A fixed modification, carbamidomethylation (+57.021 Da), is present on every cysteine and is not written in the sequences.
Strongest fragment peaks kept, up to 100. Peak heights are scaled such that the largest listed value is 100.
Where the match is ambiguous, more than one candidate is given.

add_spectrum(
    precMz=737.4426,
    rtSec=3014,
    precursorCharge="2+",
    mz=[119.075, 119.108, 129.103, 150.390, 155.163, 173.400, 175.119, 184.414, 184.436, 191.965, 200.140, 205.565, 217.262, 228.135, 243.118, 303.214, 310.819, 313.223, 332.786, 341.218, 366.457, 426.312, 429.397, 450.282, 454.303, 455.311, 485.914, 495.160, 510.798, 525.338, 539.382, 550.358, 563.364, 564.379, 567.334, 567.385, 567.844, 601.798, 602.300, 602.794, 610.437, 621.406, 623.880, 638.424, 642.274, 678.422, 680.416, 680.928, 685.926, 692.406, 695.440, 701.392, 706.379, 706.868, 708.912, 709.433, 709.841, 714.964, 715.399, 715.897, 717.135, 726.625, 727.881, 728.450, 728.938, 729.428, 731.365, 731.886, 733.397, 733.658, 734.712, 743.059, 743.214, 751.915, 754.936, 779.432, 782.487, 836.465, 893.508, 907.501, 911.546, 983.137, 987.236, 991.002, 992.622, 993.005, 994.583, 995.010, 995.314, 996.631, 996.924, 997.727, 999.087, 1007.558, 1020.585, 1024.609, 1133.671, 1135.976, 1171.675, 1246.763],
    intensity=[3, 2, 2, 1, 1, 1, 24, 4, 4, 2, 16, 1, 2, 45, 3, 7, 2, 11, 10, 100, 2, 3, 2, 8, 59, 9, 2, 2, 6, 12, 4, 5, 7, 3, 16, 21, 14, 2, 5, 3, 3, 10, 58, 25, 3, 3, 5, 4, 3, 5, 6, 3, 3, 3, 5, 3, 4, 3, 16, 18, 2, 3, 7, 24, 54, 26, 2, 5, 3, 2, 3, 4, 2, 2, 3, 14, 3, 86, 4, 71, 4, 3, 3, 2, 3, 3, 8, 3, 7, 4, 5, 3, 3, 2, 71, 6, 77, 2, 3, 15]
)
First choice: NLIILAGSELFKR
Probability: 99%
Modifications: none; Molecular formula: C68H116N18O18; Monoisotopic mass: 1472.8715 Da; Precursor mass error: -0.6 ppm; Share of listed intensity explained: 72%; Cleavages seen: 12 of 12; Observed mass: 1472.871 Da; Order not fixed by the main ion series: none
Assigned peaks: 341.218 is b3; 836.465 is y7; 1133.671 is y10; 907.501 is y8; 1020.585 is y9; 454.303 is b4; 623.880 is y11^2+; 728.938 is p-NH3^2+; 228.135 is b2; 638.424 is b6; 175.119 is y1; 567.385 is b5; 200.140 is a2; 567.334 is y10^2+; 1246.763 is y11; 779.432 is y6; 313.223 is a3; 450.282 is y3; 563.364 is y4; 303.214 is y2; 510.798 is y9^2+; 1024.609 is b10; 695.440 is b7; 692.406 is y5; 680.416 is y12^2+; 550.358 is b5-NH3; 893.508 is b9-H2O; 1171.675 is b11; 678.422 is b7-NH3; 782.487 is b8

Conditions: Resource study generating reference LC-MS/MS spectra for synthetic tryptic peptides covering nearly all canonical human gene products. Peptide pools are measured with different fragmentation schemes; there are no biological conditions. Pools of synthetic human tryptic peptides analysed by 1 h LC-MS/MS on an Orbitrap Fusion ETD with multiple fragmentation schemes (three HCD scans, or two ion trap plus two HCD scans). Recorded for this sample: run type: standard. Fragmentation technique: HCD. The sample consists of synthetic peptides.